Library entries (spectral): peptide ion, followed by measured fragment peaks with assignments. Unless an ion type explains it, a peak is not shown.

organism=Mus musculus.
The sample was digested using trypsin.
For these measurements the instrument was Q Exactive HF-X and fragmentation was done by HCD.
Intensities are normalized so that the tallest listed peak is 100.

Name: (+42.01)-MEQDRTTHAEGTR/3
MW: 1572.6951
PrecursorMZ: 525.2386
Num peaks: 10
110.072 100 imm(H)
175.119 52 y1
333.189 15 y3
335.666 14 y6++
462.229 23 y4
467.553 9 y12+++
533.268 44 y5
636.306 21 y11++
700.830 42 y12++
904.373 15 b7
ID confidence: firm, 99%

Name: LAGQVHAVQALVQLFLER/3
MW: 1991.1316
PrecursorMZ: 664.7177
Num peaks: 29
157.134 25 a2
175.119 35 y1
185.129 21 b2
185.165 11 internal LV-CO
213.160 7 internal LV
215.139 16 internal LE-CO
228.135 17 internal QV
243.134 8 internal LE
304.163 11 y2
394.227 12 y6-H2O++
417.246 24 y3
452.754 21 b9++
488.273 28 b10++
544.813 7 b11++
564.314 68 y4
606.329 9 b6
677.395 73 y5
776.442 19 b8
788.430 20 y6-NH3
805.457 100 y6
904.520 92 y7
975.537 58 b10
1017.603 11 y8
1071.587 3 b11-NH3
1088.629 43 b11
1187.694 10 b12
1216.691 6 y10
1315.762 7 b13
1386.794 5 y12
ID confidence: firm, 99%

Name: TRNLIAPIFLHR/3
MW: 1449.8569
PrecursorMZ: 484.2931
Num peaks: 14
110.072 98 imm(H)
120.081 62 imm(F)
175.119 100 y1
312.178 16 y2
372.197 18 b3
391.737 23 y6++
425.264 28 y3
572.329 99 y4
598.367 41 b5
669.404 76 b6
685.414 30 y5
782.467 59 y6
853.503 13 y7
879.548 8 b8
ID confidence: firm, 99%

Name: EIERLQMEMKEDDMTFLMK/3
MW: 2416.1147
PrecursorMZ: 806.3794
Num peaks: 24
215.139 32 a2
256.127 15 b4-NH3++
260.141 23 y2-H2O
278.153 60 y2
391.238 23 y3
515.250 9 b8++
528.277 12 b4
538.314 13 y4
629.294 20 y10++
639.356 14 y5
709.337 25 b11++
751.412 16 b6-H2O
766.860 16 b12++
769.420 42 b6
770.404 31 y6
900.458 39 b7
931.414 16 b15-H2O++
1000.447 44 y8
1029.503 100 b8
1129.491 65 y9
1160.546 72 b9
1257.580 21 y10
1288.645 11 b10
1388.602 9 y11
ID confidence: firm, 99%